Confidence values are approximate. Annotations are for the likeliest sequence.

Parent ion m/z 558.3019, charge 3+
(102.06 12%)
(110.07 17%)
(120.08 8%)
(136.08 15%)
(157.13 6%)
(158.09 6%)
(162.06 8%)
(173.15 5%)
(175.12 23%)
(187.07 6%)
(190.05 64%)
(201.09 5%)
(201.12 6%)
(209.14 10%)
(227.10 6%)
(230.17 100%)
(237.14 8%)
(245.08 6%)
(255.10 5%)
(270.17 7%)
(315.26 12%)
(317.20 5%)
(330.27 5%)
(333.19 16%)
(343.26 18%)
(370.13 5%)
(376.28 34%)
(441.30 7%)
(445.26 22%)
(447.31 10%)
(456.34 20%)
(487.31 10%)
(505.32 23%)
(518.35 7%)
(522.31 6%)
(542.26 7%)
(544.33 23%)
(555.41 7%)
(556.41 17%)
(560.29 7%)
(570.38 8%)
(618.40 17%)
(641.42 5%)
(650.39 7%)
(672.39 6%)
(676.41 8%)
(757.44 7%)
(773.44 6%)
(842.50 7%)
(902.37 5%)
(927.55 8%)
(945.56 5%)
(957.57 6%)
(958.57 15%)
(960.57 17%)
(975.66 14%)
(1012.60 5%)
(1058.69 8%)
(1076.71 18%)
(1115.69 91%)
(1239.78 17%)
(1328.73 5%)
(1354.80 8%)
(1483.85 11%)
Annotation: 376.28 y1 +K(+229.16); 505.32 y2 +E; 618.40 y3 +I; 975.66 y4 +K(+229.16); 1076.71 y5 +T; 1239.78 y6 +Y; 1354.80 y7 +D; 1483.85 y8 +E; 190.05 b1 +(+42.01)-M(+15.99); 487.31 y2-H2O; 1058.69 y5-H2O; 255.10 b2-CH4SO; 370.13 b3-CH4SO; 162.06 a1; 102.06 immonium E; 136.08 immonium Y; 230.17 whole tag
Matches:
1. (+42.01)-M(+15.99)EDYTK(+229.16)IEK(+229.16)	confident
Formula: C68[13C]8H123N13[15N]2O24S
Error: +2.6 ppm
Intensity explained: 42%
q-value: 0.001
Protein: Cyclin-dependent kinase 1 (CDK1, P06493)
Neutral mass: 1671.884 Da
Stretches of unproven order: none

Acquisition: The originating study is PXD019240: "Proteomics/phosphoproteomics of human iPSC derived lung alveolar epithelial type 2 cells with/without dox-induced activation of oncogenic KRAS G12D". The biological source of the sample is Homo sapiens. Recorded for this sample: strain: iPSC line with NKX2-1 GFP and SFTPC tdTomato reporters; material: iPSC-derived alveolar epithelial type 2 cells; genotype: doxycycline-inducible KRAS G12D in AAVS1; extract: whole proteome; tmt mix: doxycycline vs vehicle. The sample was digested using trypsin. Instrument: Q Exactive HF-X. Note that fragments of known charge are reported as if singly charged.